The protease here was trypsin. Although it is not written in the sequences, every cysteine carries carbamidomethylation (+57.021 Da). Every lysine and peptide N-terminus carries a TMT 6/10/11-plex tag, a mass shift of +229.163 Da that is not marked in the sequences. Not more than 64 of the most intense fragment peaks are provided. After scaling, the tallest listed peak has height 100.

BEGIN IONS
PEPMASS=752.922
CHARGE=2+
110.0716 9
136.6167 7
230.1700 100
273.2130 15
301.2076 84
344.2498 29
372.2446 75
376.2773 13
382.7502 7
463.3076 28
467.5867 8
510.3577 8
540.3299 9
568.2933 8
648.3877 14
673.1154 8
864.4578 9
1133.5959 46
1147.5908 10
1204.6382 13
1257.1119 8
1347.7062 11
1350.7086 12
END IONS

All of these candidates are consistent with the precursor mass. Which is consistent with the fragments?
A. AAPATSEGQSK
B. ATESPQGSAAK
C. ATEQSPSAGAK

Choice A, AAPATSEGQSK. Counting the matched b and y ions gives 9 for A, 3 for B and 3 for C.

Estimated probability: 99%
Interpreted peaks:
| m/z | ion |
|---|---|
| 230.17 | tag ion |
| 273.21 | a1 |
| 301.21 | b1 |
| 344.25 | a2 |
| 372.24 | b2 |
| 376.28 | y1 |
| 463.31 | y2 |
| 540.33 | b4 |
| 648.39 | y4 |
| 864.46 | y6 |
| 1133.60 | y9 |
| 1204.64 | y10 |